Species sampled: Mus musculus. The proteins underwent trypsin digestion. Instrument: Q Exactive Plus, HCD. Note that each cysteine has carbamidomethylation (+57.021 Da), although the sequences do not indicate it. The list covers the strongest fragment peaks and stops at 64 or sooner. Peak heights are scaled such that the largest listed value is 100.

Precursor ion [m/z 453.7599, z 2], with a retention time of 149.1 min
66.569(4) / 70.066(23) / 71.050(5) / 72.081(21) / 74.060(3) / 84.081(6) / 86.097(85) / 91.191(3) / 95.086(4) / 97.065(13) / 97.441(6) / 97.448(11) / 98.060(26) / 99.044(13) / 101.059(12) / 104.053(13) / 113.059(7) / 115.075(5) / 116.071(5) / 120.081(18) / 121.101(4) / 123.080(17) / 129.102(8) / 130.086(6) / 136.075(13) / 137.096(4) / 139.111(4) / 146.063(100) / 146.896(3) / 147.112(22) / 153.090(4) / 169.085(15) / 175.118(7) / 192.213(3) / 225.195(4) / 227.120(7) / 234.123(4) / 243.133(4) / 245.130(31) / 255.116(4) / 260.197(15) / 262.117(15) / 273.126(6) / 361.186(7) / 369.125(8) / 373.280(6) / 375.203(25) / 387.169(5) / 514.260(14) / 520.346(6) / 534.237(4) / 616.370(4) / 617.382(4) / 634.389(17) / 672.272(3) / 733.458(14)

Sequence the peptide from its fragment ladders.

With m/z 453.7599 and charge 2+, the precursor has a neutral mass of 905.505 Da.

y ladder as read from the C-terminus, with water plus a proton (19.018) as the base:
y1 147.112: +128.094 = K
y2 260.197: +113.085 = L/I
y3 373.280: +113.083 = L/I
y4 520.346: +147.066 = F
y5 634.389: +114.043 = N
y6 733.458: +99.069 = V
From the last y ion to the whole peptide (MH+): 173.05 = M with the terminal +42.01

b series read N-terminus first; origin at a proton (1.007):
b ion 273.126: +272.119 = a gap that this step does not resolve
b ion 387.169: +114.043 = N
b ion 534.237: +147.068 = F
Last b ion to MH+ minus water: 354.26 = a gap that this step does not resolve

We match the spectrum to (+42.01)-MVNFLLK, calculated mass 905.504 Da. These steps cannot tell L from I.

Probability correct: 85%
Labelled peaks:
- imm. V, 72.081
- imm. K-NH3, 84.081
- imm. L/I, 86.097
- imm. M, 104.053
- imm. F, 120.081
- y1-H2O, 129.102
- y1-NH3, 130.086
- a1, 146.063
- y1, 147.112
- int NF-CO, 234.123
- a2, 245.130
- b2-H2O, 255.116
- y2, 260.197
- int NF, 262.117
- b2, 273.126
- int VNF, 361.186
- y3, 373.280
- int NFL, 375.203
- b3, 387.169
- y4, 520.346
- b4, 534.237
- y5, 634.389
- y6, 733.458